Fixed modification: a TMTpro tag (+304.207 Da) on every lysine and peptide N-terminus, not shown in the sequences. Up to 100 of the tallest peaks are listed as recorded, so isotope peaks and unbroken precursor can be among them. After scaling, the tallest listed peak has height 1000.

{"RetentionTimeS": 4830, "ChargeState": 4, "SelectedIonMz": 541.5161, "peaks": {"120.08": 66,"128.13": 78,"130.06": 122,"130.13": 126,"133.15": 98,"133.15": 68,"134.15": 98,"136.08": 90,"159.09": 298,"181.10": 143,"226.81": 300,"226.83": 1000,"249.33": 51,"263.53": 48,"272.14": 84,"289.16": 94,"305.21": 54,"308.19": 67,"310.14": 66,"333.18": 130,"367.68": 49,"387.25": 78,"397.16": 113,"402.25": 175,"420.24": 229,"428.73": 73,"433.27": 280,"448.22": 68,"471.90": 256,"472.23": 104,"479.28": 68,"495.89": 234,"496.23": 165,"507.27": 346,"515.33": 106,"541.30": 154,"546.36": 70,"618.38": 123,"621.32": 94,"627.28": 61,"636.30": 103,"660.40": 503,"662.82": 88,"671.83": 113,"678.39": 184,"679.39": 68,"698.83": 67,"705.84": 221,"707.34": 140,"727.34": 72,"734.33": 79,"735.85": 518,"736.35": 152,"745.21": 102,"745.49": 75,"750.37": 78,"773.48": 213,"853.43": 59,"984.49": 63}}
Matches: {"DSWGAAGQVGVDYLINR with a calcium ion in place of two protons (+37.947 Da) (unlocalised)": "fairly confident, 90%"}
Observed mass: 2162.035 Da
What each peak is: tag reporter = 128.13; tag reporter = 130.13; tag reporter = 133.15; tag reporter = 133.15; tag reporter = 134.15; imm Y = 136.08; imm W = 159.09; y2-NH3 = 272.14; y2 = 289.16; tag ion = 305.21; y3 = 402.25; b1 = 420.24; a2 = 479.28; b2 = 507.27; y4 = 515.33; y11++ = 636.30; y12-H2O++ = 662.82; y12++ = 671.83; y5 = 678.39; y5 isotope = 679.39; y13-NH3++ = 698.83; y13++ = 707.34; y14-NH3++ = 727.34; y14++ = 735.85; y14++ isotope = 736.35; b4 = 750.37

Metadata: The peptides come from proteins digested with trypsin. Mass spectrometer used: Orbitrap Fusion Lumos.